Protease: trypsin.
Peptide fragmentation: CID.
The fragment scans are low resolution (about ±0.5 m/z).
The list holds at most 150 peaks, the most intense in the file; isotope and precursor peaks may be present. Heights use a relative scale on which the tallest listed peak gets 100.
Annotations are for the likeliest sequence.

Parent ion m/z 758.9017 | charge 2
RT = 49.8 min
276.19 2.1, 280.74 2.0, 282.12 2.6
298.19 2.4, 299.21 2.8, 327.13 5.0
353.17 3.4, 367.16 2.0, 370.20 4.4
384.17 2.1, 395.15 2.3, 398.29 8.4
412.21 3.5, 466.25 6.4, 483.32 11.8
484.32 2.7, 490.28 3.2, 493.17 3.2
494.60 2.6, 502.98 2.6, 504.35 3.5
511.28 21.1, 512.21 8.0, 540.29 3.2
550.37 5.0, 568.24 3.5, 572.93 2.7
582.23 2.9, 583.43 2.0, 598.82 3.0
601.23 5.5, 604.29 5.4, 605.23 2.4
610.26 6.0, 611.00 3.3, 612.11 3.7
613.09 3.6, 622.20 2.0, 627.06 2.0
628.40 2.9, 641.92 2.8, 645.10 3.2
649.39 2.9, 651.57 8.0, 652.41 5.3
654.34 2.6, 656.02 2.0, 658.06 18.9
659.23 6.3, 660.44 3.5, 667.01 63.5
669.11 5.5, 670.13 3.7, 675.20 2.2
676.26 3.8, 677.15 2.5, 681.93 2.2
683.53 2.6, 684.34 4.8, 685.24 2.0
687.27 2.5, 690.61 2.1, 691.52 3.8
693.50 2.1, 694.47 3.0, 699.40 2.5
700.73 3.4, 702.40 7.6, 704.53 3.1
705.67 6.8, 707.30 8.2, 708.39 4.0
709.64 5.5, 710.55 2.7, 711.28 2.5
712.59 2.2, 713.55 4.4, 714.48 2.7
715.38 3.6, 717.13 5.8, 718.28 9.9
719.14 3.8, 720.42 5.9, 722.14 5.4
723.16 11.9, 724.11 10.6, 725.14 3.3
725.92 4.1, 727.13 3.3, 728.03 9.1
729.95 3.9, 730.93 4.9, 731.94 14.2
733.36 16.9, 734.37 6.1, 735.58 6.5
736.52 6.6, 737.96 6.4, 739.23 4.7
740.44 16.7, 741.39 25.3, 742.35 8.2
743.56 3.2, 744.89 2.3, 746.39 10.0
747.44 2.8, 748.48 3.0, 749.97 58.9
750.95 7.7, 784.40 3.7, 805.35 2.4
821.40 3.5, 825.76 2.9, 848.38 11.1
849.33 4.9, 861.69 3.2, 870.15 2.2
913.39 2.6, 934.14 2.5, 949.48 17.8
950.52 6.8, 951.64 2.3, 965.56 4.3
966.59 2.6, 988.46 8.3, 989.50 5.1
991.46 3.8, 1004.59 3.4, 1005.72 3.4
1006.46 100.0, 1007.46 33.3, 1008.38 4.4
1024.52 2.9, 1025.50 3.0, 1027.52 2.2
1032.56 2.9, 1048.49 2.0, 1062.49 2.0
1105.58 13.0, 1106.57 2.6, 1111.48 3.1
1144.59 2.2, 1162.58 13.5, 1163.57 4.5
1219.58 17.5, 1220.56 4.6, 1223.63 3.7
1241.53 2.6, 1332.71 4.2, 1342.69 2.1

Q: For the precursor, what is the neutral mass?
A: It comes to 1515.789 Da, via (m/z − 1.00728) × 2.

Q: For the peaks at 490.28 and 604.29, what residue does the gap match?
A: That is a gap of 114.01, so it matches asparagine (N) (residue mass 114.04).

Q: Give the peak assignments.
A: 276.19 (y2 +TR), 490.28 (y4 +TL), 604.29 (y5 +N), 733.36 (y6 +E), 848.38 (y7 +D), 949.48 (y8 +T), 1006.46 (y9 +G), 1105.58 (y10 +V), 1162.58 (y11 +G), 1219.58 (y12 +G), 1332.71 (y13 +L), 667.01 (y13++), 298.19 (b3 +LAL), 412.21 (b5 +GG), 511.28 (b6 +V), 568.24 (b7 +G), 784.40 (b9 +TD), 913.39 (b10 +E), 1027.52 (b11 +N), 1241.53 (b13 +TL), 1342.69 (b14 +T), 715.38 (y6-H2O), 988.46 (y9-H2O), 1144.59 (y11-H2O), 658.06 (y13-H2O++), 1111.48 (b12-NH3), 1223.63 (b13-H2O), 483.32 (a6), 749.97 (parent-H2O++), 512.21 (b6 isotope), 605.23 (y5 isotope), 734.37 (y6 isotope), 849.33 (y7 isotope), 950.52 (y8 isotope), 1007.46 (y9 isotope), 1106.57 (y10 isotope), 1163.57 (y11 isotope), 1220.56 (y12 isotope)

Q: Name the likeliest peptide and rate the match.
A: LALGGVGTDENTLTR
Probability correct: 0.99

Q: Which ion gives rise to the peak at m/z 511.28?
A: Ion b6 is the peak at m/z 511.28: the first 6 residues (LALGGV), charge 1+.

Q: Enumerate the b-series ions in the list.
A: b3, b5, b6, b7, b9, b10, b11, b13 and b14.

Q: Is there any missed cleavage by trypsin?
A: Zero missed sites.